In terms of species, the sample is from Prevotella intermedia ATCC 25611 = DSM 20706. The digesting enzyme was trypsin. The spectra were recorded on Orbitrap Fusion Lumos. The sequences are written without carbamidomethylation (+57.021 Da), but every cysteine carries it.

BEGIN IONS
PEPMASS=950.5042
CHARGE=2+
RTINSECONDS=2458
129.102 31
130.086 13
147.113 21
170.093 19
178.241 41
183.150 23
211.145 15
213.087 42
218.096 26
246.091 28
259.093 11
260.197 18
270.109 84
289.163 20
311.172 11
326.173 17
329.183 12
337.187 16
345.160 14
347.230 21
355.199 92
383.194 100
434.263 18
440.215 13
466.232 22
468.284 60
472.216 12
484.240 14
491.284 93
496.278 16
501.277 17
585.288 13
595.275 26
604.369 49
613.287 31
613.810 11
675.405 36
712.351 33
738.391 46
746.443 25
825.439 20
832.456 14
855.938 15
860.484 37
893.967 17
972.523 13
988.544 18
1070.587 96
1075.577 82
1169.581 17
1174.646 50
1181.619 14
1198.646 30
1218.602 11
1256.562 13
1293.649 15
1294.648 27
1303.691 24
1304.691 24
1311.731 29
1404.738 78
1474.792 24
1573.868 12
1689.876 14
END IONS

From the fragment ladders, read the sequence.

Precursor (2+) at m/z 950.5042: neutral mass 1898.994 Da.

The y-ion series, read from the C-terminus, with a start of 19.018 (water plus a proton):
y1 147.113: +128.095 = K
y2 260.197: +113.084 = L/I
y3 347.230: +87.033 = S
y4 434.263: +87.033 = S
y5 491.284: +57.021 = G
y6 604.369: +113.085 = L/I
y7 675.405: +71.036 = A
y8 746.443: +71.038 = A
y9 860.484: +114.041 = N
y10 988.544: +128.060 = Q
y11 1075.577: +87.033 = S
y12 1174.646: +99.069 = V
y13 1303.691: +129.045 = E
y14 1404.738: +101.047 = T
y 1689.876: +285.138 = a gap that may be E + R, or V + W (this step gives no order)
End of the y ladder to MH+: 210.13 = a gap that may be L/I + P (this step gives no order)

The b ions, taken from the N-terminus, build up from a proton (1.007):
b2 211.145: +210.138 = a gap that may be L/I + P (this step gives no order)
b3 326.173: +115.028 = D
b4 383.194: +57.021 = G
b5 496.278: +113.084 = L/I
b 825.439: +329.161 = an unread stretch

Sequence with mass gaps: {210.138}DGLTEVSQNAALGSSLK. L stands for leucine or isoleucine, which have the same mass.

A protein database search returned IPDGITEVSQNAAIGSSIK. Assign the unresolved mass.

- IP: calculated 210.137, observed 210.138
Calculated mass 1898.995 Da; observed 1898.994 Da.

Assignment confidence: 99%
Fragment matches: 147.113 [y1 +K]; 260.197 [y2 +I]; 347.230 [y3 +S]; 434.263 [y4 +S]; 491.284 [y5 +G]; 604.369 [y6 +I]; 675.405 [y7 +A]; 746.443 [y8 +A]; 860.484 [y9 +N]; 988.544 [y10 +Q]; 1075.577 [y11 +S]; 1174.646 [y12 +V]; 1303.691 [y13 +E]; 1404.738 [y14 +T]; 1689.876 [y17 +DGI]; 893.967 [y18^2 +P]; 211.145 [b2 +IP]; 326.173 [b3 +D]; 383.194 [b4 +G]; 496.278 [b5 +I]; 825.439 [b8 +TEV]; 129.102 [y1-H2O]; 130.086 [y1-NH3]; 183.150 [a2]; 355.199 [a4]; 468.284 [a5]; 213.087 [internal PD]; 270.109 [internal PDG]; 329.183 [internal AIGS]; 484.240 [internal PDGIT]; 613.287 [internal PDGITE]; 1304.691 [y13 iso1]